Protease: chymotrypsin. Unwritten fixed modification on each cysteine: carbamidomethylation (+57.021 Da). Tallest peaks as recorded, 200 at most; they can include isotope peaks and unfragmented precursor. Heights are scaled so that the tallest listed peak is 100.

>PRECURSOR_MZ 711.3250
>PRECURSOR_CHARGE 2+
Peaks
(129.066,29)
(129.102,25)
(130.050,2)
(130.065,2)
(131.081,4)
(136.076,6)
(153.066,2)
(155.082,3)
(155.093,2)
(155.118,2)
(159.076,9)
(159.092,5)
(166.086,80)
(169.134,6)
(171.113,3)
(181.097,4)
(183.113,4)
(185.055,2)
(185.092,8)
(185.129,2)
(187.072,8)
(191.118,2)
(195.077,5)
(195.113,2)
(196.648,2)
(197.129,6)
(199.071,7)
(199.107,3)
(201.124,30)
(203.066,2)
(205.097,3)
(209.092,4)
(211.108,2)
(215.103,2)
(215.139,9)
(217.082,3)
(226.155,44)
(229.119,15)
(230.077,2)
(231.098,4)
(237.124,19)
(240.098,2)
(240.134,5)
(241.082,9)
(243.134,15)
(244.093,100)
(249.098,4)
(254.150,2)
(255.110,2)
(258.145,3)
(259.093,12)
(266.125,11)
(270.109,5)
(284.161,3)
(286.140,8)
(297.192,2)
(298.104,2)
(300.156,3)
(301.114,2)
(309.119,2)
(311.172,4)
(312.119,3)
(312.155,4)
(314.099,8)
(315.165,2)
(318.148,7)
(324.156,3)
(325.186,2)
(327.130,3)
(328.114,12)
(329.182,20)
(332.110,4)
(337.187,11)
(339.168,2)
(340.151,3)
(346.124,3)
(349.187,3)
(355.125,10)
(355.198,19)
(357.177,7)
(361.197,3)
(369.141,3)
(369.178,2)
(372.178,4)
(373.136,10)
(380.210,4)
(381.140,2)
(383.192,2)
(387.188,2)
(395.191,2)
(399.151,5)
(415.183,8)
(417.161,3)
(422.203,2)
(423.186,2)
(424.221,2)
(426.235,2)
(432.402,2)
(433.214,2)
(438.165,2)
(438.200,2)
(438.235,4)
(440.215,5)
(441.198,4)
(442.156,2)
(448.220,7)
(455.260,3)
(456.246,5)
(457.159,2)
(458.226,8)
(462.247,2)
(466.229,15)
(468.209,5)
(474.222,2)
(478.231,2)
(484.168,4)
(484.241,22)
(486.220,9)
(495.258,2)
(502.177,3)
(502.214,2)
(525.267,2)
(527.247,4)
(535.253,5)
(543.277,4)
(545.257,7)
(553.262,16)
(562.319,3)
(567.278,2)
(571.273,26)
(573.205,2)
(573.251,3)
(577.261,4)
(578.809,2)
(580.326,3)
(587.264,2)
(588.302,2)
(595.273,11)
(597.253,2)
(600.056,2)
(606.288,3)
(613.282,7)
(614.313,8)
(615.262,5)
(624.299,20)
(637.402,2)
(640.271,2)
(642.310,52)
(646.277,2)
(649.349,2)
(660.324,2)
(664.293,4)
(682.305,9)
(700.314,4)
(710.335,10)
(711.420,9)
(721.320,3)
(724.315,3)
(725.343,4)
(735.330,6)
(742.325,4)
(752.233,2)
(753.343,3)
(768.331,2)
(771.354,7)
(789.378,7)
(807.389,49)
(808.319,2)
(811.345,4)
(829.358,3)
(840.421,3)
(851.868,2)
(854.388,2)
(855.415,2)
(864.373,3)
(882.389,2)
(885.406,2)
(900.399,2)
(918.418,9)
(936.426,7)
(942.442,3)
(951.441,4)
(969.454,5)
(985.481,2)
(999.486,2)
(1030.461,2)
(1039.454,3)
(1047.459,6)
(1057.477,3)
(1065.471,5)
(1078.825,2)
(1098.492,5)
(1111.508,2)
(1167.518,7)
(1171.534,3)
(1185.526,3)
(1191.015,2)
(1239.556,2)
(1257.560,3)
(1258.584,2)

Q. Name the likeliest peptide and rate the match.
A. GADLEEPKEESAF, very strong

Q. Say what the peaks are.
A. 129.066 b2+ | 166.086 y1+ | 237.124 y2+ | 244.093 b3+ | 300.156 internal ADL | 324.156 y3+ | 328.114 internal EES-H2O | 329.182 a4+ | 337.187 internal EPK-H2O | 339.168 b4-H2O+ | 346.124 internal EES | 355.198 internal EPK | 357.177 b4+ | 369.178 internal KEE-H2O | 372.178 internal LEE | 387.188 internal KEE | 395.191 y7-H2O++ | 417.161 internal EESA | 458.226 a5+ | 468.209 b5-H2O+ | 474.222 internal KEES | 484.241 internal EEPK | 486.220 b5+ | 571.273 internal PKEES | 587.264 a6+ | 597.253 b6-H2O+ | 615.262 b6+ | 642.310 internal PKEESA | 789.378 y7-H2O+ | 807.389 y7+ | 918.418 y8-H2O+ | 936.426 y8+ | 951.441 b9-H2O+ | 969.454 b9+ | 1047.459 y9-H2O+ | 1065.471 y9+ | 1098.492 b10+ | 1167.518 b11-H2O+ | 1185.526 b11+

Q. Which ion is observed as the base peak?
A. The signal at m/z 244.093 corresponds to b3+, namely the first 3 residues (GAD), charge 1+.